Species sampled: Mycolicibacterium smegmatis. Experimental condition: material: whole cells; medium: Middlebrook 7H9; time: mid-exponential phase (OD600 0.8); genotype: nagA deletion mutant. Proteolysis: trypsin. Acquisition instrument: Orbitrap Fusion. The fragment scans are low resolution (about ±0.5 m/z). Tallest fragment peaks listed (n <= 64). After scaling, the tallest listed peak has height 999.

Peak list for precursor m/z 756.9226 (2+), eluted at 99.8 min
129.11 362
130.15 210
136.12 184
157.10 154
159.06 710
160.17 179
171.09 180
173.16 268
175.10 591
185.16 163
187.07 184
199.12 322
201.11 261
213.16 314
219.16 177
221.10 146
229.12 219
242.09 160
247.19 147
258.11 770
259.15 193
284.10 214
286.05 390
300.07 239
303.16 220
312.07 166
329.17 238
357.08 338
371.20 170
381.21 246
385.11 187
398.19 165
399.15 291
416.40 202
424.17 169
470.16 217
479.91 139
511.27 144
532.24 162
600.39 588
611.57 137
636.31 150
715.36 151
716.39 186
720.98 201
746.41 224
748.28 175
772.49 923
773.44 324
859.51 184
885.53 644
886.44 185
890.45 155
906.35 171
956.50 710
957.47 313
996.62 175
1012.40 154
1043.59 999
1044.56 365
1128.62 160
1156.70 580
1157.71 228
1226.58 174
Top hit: GAEVLSALGDALVAAR (very high, 99%)
Mass error: -0.1 ppm
Intensity explained: 52%
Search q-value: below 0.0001
Neutral mass: 1511.831 Da
Order not fixed by the main ion series: G1-A2, A11-L12, V13-A15
Peak identities: y1 (175.10), y4 (416.40), y6 (600.39), y7 (715.36), y8 (772.49), y9 (885.53), y10 (956.50), y11 (1043.59), y12 (1156.70), b2 (129.11), b3 (258.11), b4 (357.08), b5 (470.16), y1-18 (157.10), y2-17 (229.12), y4-18 (398.19), y5-18 (511.27), a4 (329.17), y8 M+1 (773.44), y9 M+1 (886.44), y10 M+1 (957.47), y11 M+1 (1044.56), y12 M+1 (1157.71)